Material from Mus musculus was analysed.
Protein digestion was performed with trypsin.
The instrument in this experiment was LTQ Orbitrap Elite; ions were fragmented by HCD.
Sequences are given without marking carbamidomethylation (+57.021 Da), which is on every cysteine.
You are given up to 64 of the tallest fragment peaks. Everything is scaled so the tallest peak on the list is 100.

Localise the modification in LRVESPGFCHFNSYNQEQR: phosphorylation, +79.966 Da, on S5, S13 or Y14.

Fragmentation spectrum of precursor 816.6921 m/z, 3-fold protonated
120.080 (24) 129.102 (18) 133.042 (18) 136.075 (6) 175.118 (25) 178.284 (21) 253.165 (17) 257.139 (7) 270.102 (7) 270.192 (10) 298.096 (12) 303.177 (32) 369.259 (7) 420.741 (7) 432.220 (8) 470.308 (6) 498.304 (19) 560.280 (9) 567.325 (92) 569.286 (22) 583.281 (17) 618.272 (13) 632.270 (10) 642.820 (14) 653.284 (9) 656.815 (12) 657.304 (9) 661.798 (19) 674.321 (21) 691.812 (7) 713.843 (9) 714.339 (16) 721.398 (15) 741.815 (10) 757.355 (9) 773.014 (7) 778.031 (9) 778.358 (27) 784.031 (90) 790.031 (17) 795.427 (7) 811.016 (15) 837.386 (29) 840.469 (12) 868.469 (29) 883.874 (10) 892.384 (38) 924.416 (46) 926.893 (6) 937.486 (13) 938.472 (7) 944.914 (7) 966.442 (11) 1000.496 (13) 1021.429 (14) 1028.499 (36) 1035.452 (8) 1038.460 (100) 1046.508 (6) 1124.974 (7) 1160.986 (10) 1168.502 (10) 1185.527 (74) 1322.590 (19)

site: S5 | peptide: LRVES[Phospho]PGFCHFNSYNQEQR. y_7 at 924.416, y_8 at 1038.460 and y_9 at 1185.527 can be explained by S5 but not by S13. y_7 at 924.416, y_8 at 1038.460 and y_9 at 1185.527 will fit S5 but will not fit Y14.

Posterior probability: 0.99
Identified fragments:
- y_8, 1038.460
- b_5-H3PO4, 567.325
- precursor-H3PO4 3+, 784.031
- y_9, 1185.527
- y_7, 924.416
- y_14 2+, 892.384
- b_9-H3PO4, 1028.499
- y_2, 303.177
- y_6, 837.386
- b_8-H3PO4, 868.469
- y_1, 175.118
- Imm-F, 120.080
- y_5, 674.321
- b_4, 498.304
- y_10 2+, 661.798
- y_10, 1322.590
- Imm-C(cam), 133.042
- b_2-NH3, 253.165
- b_10-H3PO4 2+, 583.281
- b_12-H3PO4 2+ iso1, 714.339
- precursor-NH3 3+, 811.016
- b_7-H3PO4, 721.398
- y_8-NH3, 1021.429
- b_11-H3PO4 2+, 656.815
- int CH, 298.096
- b_8, 966.442
- y_9-NH3, 1168.502
- y_14-NH3 2+, 883.874
- b_2, 270.192
- y_11 2+, 741.815
- b_10 2+, 632.270
- b_12-H3PO4 2+, 713.843
- y_4, 560.280
- b_13-H3PO4 2+, 757.355
- y_10-NH3 2+, 653.284
- y_3, 432.220
- b_3, 369.259
- int CH-CO, 270.102
- Imm-Y, 136.075
- a_4, 470.308
- y_15-H3PO4 2+, 926.893